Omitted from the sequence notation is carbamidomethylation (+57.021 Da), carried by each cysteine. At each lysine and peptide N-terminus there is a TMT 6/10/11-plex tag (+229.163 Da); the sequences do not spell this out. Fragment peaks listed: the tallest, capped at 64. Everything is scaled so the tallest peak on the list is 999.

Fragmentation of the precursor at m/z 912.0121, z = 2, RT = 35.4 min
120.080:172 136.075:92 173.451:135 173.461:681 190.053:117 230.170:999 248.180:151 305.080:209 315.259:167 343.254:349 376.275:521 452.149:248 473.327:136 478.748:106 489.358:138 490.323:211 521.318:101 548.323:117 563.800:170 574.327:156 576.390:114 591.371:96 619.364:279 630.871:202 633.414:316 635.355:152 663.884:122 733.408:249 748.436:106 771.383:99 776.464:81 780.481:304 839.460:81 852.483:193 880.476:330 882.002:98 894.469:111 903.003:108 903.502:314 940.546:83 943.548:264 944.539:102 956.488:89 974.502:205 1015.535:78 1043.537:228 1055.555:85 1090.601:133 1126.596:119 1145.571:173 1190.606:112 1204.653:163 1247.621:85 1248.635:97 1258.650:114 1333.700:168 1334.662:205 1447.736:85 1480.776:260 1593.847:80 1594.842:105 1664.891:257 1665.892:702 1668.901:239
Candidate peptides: {"LFENFYFGSLK": "almost certain, 99%"}
Modified residues: only the fixed ones | Monoisotopic mass: 1822.0071 Da | Mass error: +1.4 ppm | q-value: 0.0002 | Protein: Isoform 2 of Activating signal cointegrator 1 complex subunit 1 (ASCC1, Q8N9N2-2) | Position in protein: 320-330 | Neutral mass: 1822.010 Da
Ion assignments:
mz,ion
230.170,tag ion
376.275,y1
343.254,b1
880.476,b5
633.414,y4
903.502,precursor-NH3²⁺
780.481,y5
619.364,b3
943.548,y6
1480.776,y10
733.408,b4
1043.537,b6
490.323,b2
1334.662,b9
852.483,a5
120.080,immonium F
1333.700,y9
315.259,a1
1204.653,y8
489.358,y2
1090.601,y7
576.390,y3
1190.606,b7
903.003,precursor-H2O²⁺
1248.635,b8 iso1
591.371,a3
136.075,immonium Y
1447.736,b10
1247.621,b8

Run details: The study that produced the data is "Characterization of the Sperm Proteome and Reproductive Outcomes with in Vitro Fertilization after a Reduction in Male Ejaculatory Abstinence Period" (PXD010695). Sampled organism(s): Homo sapiens. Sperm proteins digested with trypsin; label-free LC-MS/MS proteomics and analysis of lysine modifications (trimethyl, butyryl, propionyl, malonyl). Experimental condition: material: sperm from semen; clinical group: normal. The digesting enzyme was trypsin. The mass spectrometer used was Orbitrap Fusion, with HCD as the fragmentation method.